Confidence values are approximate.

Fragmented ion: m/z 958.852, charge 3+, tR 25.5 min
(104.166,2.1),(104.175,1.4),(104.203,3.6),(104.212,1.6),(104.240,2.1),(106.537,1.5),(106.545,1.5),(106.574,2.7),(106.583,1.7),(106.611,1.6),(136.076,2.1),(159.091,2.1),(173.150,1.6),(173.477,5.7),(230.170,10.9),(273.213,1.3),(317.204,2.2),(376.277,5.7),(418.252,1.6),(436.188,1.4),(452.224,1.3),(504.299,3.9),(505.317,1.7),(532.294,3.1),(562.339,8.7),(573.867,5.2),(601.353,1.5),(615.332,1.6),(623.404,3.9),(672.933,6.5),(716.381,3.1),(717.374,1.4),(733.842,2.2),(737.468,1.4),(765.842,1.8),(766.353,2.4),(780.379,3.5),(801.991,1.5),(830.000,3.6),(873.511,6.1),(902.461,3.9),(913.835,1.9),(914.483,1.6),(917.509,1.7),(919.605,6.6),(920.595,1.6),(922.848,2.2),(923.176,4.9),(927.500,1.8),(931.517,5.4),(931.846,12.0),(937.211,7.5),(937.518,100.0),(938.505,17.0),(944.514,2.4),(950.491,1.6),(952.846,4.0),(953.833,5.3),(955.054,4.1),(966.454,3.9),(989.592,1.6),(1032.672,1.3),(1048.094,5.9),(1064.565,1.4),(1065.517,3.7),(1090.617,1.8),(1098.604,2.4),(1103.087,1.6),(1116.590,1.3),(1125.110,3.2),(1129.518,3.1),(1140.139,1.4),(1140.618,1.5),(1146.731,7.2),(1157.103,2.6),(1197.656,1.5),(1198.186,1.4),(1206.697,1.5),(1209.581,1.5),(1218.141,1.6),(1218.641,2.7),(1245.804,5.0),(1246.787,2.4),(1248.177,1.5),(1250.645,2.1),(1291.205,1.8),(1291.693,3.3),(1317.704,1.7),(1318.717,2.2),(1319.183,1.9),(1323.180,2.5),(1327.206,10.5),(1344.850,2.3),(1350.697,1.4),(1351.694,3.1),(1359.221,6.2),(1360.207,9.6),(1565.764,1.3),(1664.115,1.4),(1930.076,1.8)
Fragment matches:
937.518,precursor-CH4SO^3+
230.170,cleaved tag
562.339,y3
1146.731,y6
919.605,y4
672.933,y8^2+
873.511,y12^2+
1048.094,y14^2+
376.277,y1
573.867,y6^2+
1245.804,y7
955.054,y13^2+
952.846,precursor-H2O^3+
623.404,y7^2+
902.461,b6-CH4SO
966.454,b6
504.299,a3
1065.517,b7-CH4SO
830.000,y11^2+
780.379,b5
716.381,b5-CH4SO
532.294,b3
1129.518,b7
1157.103,b16^2+
1098.604,y15^2+
1344.850,y8
317.204,b1
136.076,immonium Y
159.091,immonium W
505.317,y2
418.252,b2
615.332,b4-CH4SO
1209.581,b9-CH4SO
737.468,y9^2+
1032.672,y5
Match: (tmt)-STNM(ox)TWYSGQEVVNLK(tmt)GEK(tmt)
Posterior probability: 0.99
Other possibilities: none
Modified residues: a TMT 6/10/11-plex tag on the N-terminus, oxidation on M4, a TMT 6/10/11-plex tag on K16 and a TMT 6/10/11-plex tag on K19 | Calculated mass: 2873.5202 Da | Intensity explained: 56% | Bond coverage: 17 of 18 | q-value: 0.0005

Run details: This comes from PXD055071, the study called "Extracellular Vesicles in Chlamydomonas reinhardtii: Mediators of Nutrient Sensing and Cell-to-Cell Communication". The sample was taken from Chlamydomonas reinhardtii. Recorded for this sample: material: extracellular vesicles from culture medium. The protein sample was treated with trypsin for digestion. Acquisition details: instrument Orbitrap Fusion, fragmentation HCD.